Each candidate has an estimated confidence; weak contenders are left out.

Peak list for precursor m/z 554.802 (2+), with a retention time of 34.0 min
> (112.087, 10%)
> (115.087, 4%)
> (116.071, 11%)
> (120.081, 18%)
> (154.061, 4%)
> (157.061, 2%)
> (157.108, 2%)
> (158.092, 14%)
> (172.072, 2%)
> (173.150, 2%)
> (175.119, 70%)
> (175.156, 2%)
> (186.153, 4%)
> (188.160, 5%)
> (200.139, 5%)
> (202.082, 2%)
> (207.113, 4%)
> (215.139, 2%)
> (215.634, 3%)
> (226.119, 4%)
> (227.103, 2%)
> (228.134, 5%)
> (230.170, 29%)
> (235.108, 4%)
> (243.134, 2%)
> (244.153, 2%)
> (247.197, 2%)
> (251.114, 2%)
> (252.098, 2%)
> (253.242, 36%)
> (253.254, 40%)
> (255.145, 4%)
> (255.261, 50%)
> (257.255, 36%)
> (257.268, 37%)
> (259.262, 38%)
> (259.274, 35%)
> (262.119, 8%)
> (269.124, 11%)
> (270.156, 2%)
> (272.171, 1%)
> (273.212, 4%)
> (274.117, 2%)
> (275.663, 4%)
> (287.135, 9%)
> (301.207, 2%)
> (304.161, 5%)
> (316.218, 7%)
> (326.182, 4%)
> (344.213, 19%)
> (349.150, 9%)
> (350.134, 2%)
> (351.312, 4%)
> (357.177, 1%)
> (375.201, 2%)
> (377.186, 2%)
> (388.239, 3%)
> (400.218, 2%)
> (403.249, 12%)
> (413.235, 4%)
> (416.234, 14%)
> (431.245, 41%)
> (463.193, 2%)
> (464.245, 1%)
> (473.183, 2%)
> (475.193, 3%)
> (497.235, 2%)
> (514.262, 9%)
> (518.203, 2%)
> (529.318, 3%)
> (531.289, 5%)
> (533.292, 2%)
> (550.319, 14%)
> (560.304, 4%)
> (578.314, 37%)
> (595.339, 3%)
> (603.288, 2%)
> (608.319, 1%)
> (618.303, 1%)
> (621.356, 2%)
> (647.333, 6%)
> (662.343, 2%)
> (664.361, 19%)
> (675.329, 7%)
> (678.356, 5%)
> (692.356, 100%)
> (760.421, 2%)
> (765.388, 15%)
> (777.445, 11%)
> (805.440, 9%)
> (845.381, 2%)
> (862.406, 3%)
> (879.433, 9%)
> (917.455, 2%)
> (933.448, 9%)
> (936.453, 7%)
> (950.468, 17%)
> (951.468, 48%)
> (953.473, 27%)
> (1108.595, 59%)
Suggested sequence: [+229.1629]-NSFNLER
Probability: 50%
Not ruled out: [+229.1629]-NSFNIER, probability 50%
These differ only by I and L, which have the same mass.
Measured neutral mass: 1107.589 Da
Ions assigned (top candidate): y1+ at 175.119 | y2+ at 304.161 | y4+ at 531.289 | y5+ at 678.356 | y6+ at 765.388 | b1+ at 344.213 | b2+ at 431.245 | b3+ at 578.314 | b4+ at 692.356 | b5+ at 805.440 | y1-H2O+ at 157.108 | y1-NH3+ at 158.092 | y2-NH3+ at 287.135 | y3-NH3+ at 400.218 | y4-NH3+ at 514.262 | b2-H2O+ at 413.235 | b3-H2O+ at 560.304 | b4-NH3+ at 675.329 | b6-NH3+ at 917.455 | a1+ at 316.218 | a2+ at 403.249 | a3+ at 550.319 | a4+ at 664.361 | a5+ at 777.445 | prec+ at 1108.595 | int(SFN) at 349.150 | int(NLE) at 357.177 | int(FNL) at 375.201 | Imm-R-NH3 at 112.087 | Imm-F at 120.081 | intact tag at 230.170

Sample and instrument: Source organism: Lathyrus oleraceus subsp. oleraceus. Recorded for this sample: material: seed protein isolate. The sample was digested using trypsin. The mass spectrometer was Q Exactive.